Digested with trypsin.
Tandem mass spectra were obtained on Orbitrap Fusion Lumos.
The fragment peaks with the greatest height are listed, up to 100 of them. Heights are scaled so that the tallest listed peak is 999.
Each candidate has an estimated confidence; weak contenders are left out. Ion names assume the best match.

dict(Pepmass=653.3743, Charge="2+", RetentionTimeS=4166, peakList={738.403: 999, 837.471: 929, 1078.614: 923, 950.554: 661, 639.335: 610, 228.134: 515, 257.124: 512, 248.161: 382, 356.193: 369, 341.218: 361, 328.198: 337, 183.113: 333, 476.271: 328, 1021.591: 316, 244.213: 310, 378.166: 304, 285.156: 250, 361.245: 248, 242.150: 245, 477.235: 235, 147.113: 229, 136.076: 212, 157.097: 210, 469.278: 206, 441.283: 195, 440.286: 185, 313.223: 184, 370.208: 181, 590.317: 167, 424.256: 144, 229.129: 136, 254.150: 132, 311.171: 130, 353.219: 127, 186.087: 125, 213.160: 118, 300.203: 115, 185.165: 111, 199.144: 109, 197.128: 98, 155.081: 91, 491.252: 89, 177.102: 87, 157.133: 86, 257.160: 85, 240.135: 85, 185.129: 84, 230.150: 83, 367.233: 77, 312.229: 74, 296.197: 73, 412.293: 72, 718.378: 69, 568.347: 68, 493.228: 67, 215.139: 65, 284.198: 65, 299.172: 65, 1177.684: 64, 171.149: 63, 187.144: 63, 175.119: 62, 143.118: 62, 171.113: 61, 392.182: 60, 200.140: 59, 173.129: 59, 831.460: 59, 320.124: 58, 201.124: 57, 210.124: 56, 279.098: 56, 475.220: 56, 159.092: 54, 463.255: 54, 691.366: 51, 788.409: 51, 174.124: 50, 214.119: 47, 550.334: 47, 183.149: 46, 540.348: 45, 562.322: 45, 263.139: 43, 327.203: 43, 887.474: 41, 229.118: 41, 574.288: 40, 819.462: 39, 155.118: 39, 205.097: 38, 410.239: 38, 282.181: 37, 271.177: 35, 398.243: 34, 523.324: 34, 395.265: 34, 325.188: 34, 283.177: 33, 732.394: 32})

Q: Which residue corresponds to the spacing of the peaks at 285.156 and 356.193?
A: A residue mass of 71.037, that of alanine (A), matches the observed gap of 71.037.

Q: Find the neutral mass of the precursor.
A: The value is 1304.734 Da, the product of (m/z − 1.00728) and 2.

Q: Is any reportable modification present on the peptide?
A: Modifications to report: none.

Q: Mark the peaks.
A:
y(1): 147.113
y(2): 248.161
y(3): 361.245
y(4): 476.271
y(5): 639.335
y(6): 738.403
y(7): 837.471
y(8): 950.554
y(9): 1021.591
y(10): 1078.614
y(11): 1177.684
b(3): 228.134
b(4): 285.156
b(5): 356.193
b(6): 469.278
b(7): 568.347
y(2)-H2O: 230.150
y(7)-H2O: 819.462
b(3)-H2O: 210.124
b(7)-H2O: 550.334
a(3): 200.140
a(4): 257.160
a(5): 328.198
a(6): 441.283
a(7): 540.348
internal AV-CO: 143.118
internal VG: 157.097
internal AL-CO: 157.133
internal AV: 171.113
internal VV-CO: 171.149
internal AL: 185.129
internal LV-CO: 185.165
internal IT-CO: 187.144
internal IT-H2O: 197.128
internal VV: 199.144
internal DI-CO: 201.124
internal LV: 213.160
internal IT: 215.139
internal DI: 229.118
internal GAL: 242.150
internal VY: 263.139
internal YD: 279.098
internal ALV: 284.198
internal AVGA: 299.172
internal LVV: 312.229
internal VGAL: 341.218
internal VYD: 378.166
internal YDI: 392.182
internal VVYD: 477.235
internal VYDI: 491.252
internal YDIT: 493.228
immonium Y: 136.076

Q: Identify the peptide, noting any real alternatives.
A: GAVGALVVYDITK [99%]

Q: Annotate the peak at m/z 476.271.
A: mz=476.271; ion=y(4); description=the last 4 residues (DITK), charge 1+

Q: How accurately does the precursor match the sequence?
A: The calculated m/z comes out at 653.3743, for an error of 0.0 ppm.

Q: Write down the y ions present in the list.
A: y1, y2, y3, y4, y5, y6, y7, y8, y9, y10 and y11.

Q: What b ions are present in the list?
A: b3, b4, b5, b6 and b7.